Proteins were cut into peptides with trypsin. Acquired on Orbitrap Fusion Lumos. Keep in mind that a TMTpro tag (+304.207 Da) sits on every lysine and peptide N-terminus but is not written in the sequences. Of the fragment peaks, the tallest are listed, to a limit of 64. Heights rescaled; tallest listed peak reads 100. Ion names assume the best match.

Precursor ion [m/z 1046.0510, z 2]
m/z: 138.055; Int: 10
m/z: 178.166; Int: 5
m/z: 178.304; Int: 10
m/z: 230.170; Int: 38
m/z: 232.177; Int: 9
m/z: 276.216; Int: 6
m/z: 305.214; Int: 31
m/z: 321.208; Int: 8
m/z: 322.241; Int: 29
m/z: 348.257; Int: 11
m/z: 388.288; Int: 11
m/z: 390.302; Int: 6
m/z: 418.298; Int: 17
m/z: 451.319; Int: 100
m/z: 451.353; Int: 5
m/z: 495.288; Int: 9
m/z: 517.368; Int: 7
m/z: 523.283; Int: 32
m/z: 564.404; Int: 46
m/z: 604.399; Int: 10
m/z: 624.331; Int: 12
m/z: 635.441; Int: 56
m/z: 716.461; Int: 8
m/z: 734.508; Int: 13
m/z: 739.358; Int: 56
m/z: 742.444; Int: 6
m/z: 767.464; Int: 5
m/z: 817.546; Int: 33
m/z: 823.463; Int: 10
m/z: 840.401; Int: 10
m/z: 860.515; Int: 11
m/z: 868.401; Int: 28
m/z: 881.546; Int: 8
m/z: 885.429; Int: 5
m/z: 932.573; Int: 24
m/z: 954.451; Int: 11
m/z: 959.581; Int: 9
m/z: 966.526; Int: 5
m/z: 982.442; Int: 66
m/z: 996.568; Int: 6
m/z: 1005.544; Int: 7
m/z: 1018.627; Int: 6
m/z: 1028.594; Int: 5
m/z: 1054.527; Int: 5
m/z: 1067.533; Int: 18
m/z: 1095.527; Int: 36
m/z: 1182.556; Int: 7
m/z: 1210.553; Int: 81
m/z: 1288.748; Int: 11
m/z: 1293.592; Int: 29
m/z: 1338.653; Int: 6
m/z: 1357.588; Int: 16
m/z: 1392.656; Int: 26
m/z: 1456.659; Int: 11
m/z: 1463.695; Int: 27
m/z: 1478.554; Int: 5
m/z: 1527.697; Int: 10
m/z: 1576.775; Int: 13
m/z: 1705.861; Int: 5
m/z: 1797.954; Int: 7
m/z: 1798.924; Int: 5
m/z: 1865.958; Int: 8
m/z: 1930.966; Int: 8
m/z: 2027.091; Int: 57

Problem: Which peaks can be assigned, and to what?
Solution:
m/z 451.319: y(1) +K
m/z 564.404: y(2) +L
m/z 635.441: y(3) +A
m/z 734.508: y(4) +V
m/z 881.546: y(5) +M(+15.99)
m/z 996.568: y(6) +D
m/z 523.283: b(1) +W(+31.99)
m/z 624.331: b(2) +T
m/z 739.358: b(3) +D
m/z 868.401: b(4) +E
m/z 982.442: b(5) +N
m/z 1095.527: b(6) +I
m/z 1210.553: b(7) +D
m/z 1357.588: b(8) +M(+15.99)
m/z 1456.659: b(9) +V
m/z 1527.697: b(10) +A
m/z 817.546: y(5)-CH4SO
m/z 932.573: y(6)-CH4SO
m/z 1288.748: y(9)-CH4SO
m/z 1293.592: b(8)-CH4SO
m/z 1392.656: b(9)-CH4SO
m/z 1463.695: b(10)-CH4SO
m/z 1576.775: b(11)-CH4SO
m/z 495.288: a(1)
m/z 840.401: a(4)
m/z 954.451: a(5)
m/z 1067.533: a(6)
m/z 1182.556: a(7)
m/z 305.214: whole tag

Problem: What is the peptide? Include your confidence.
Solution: W(+31.99)TDENIDM(+15.99)VALK - strong

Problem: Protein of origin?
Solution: Cytoplasmic dynein 1 heavy chain 1 (Dync1h1, Q9JHU4), residues 2843 to 2854.

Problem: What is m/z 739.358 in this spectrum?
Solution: The ion at m/z 739.358 is b(3), corresponding to the first 3 residues (WTD), charge 1+.

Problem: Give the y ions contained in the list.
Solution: y1, y2, y3, y4, y5 and y6.